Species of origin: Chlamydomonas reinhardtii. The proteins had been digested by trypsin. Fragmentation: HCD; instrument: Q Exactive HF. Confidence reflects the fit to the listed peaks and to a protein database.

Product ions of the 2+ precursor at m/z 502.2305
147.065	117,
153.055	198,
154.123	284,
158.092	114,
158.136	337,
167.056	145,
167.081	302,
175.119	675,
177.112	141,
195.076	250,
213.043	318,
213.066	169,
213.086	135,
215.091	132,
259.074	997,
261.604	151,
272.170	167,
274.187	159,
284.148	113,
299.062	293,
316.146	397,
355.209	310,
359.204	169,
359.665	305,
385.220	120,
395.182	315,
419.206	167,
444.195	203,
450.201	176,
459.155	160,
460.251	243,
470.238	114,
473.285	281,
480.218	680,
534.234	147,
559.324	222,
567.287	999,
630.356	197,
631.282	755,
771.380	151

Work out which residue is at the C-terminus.
R, that is, arginine.

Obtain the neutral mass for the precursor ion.
Taking the proton mass 1.00728 off the m/z and then multiplying by 2 gives 1002.446 Da.

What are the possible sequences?
QMIPDM[+15.9949]PR - good, 90%

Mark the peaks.
ion	m/z
y_1 +R	175.119
y_2 +P	272.170
y_3 +M[+15.9949]	419.206
y_4 +D	534.234
y_5 +P	631.282
y_5²⁺	316.146
b_4	470.238
y_1-NH3	158.092
y_3-CH4SO	355.209
y_5-CH4SO	567.287
y_5-CH4SO²⁺	284.148

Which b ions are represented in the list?
b4.